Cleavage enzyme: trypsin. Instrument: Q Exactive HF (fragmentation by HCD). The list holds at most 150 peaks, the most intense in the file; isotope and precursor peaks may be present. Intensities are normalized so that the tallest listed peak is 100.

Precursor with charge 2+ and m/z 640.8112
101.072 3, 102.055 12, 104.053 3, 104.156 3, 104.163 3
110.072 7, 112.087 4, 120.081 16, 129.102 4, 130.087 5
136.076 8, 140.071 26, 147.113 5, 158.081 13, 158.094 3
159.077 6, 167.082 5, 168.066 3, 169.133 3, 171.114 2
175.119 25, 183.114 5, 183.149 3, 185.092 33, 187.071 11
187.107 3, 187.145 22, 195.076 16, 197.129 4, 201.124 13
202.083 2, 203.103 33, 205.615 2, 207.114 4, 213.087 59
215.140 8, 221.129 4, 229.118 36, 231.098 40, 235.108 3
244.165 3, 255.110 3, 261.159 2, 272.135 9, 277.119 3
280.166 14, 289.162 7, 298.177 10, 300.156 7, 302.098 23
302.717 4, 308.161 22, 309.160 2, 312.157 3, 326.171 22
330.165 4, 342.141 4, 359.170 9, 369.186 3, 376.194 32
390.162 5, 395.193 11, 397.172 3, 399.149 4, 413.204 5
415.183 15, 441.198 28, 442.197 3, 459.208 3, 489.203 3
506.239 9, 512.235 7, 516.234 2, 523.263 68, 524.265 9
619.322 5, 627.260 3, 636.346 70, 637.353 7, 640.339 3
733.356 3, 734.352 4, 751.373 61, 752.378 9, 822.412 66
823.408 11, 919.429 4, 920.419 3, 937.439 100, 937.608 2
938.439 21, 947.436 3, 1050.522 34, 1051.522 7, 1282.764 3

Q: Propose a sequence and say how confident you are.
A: ETIDADIFSNR
Confidence in the match: 99%

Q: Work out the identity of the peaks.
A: a1+ at 102.06 | imm. R-NH3 at 112.09 | imm. F at 120.08 | y1-NH3+ at 158.09 | int(DA-CO) at 159.08 | y1+ at 175.12 | int(DA) at 187.07 | int(TI-CO) at 187.15 | int(TI-H2O) at 197.13 | int(ID-CO) at 201.12 | int(SN) at 202.08 | a2+ at 203.10 | int(FS-CO) at 207.11 | b2-H2O+ at 213.09 | int(TI) at 215.14 | int(ID) at 229.12 | b2+ at 231.10 | int(FS) at 235.11 | int(IF) at 261.16 | y2-NH3+ at 272.14 | y2+ at 289.16 | int(IDA) at 300.16 | int(DAD) at 302.10 | int(TID-H2O) at 312.16 | b3-H2O+ at 326.17 | int(TID) at 330.17 | y3-NH3+ at 359.17 | y3+ at 376.19 | int(IDAD) at 415.18 | b4-H2O+ at 441.20 | b4-H2O+ isotope at 442.20 | b4+ at 459.21 | y4-NH3+ at 506.24 | b5-H2O+ at 512.24 | y4+ at 523.26 | y4+ isotope at 524.27 | y5-NH3+ at 619.32 | b6-H2O+ at 627.26 | y5+ at 636.35 | y5+ isotope at 637.35 | y6-H2O+ at 733.36 | y6-NH3+ at 734.35 | y6+ at 751.37 | y6+ isotope at 752.38 | y7+ at 822.41 | y7+ isotope at 823.41 | y8-H2O+ at 919.43 | y8-NH3+ at 920.42 | y8+ at 937.44 | y8+ isotope at 938.44 | y9+ at 1050.52 | y9+ isotope at 1051.52

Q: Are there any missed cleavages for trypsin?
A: None present.